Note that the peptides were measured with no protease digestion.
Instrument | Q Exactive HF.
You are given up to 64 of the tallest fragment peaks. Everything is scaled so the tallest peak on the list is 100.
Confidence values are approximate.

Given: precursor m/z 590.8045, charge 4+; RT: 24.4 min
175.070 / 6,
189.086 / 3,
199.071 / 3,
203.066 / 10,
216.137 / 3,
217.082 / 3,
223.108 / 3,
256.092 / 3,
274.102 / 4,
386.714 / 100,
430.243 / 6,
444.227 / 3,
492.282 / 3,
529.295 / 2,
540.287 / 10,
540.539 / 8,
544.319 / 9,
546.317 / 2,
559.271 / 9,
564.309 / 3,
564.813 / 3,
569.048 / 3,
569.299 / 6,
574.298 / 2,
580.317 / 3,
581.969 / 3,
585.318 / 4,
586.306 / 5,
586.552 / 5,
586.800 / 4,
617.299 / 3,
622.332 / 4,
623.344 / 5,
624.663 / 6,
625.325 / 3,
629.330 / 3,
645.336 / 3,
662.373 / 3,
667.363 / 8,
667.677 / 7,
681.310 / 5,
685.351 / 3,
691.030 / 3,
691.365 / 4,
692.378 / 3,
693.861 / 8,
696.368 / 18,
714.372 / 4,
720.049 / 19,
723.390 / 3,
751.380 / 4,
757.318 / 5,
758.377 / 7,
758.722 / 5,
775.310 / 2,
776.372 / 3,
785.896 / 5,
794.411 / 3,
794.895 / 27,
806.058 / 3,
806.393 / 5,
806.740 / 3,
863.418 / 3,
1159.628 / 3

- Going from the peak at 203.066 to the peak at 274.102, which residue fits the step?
  Gap: 71.036 | Match: alanine (A) | Residue mass: 71.037

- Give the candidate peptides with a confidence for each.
  SDASKKRLIEDTEDWRPRTG
ID confidence: 0.99

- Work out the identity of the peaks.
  {"175.070": "a2", "189.086": "internal DT-CO", "199.071": "internal DT-H2O", "203.066": "b2", "217.082": "internal DT", "256.092": "b3-H2O", "274.102": "b3", "386.714": "y6²⁺", "430.243": "y4", "444.227": "y7²⁺", "540.287": "y18⁴⁺", "540.539": "y18⁴⁺ iso1", "559.271": "y9²⁺", "564.813": "b10²⁺", "569.048": "y19⁴⁺", "569.299": "y19⁴⁺ iso1", "581.969": "y14³⁺", "586.306": "precursor-H2O⁴⁺", "586.552": "precursor-NH3⁴⁺", "586.800": "precursor-NH3⁴⁺ iso1", "622.332": "b11²⁺", "624.663": "y15³⁺", "667.363": "y16³⁺", "681.310": "y11²⁺", "696.368": "y17³⁺", "720.049": "y18³⁺", "785.896": "b14-H2O²⁺", "794.895": "b14²⁺"}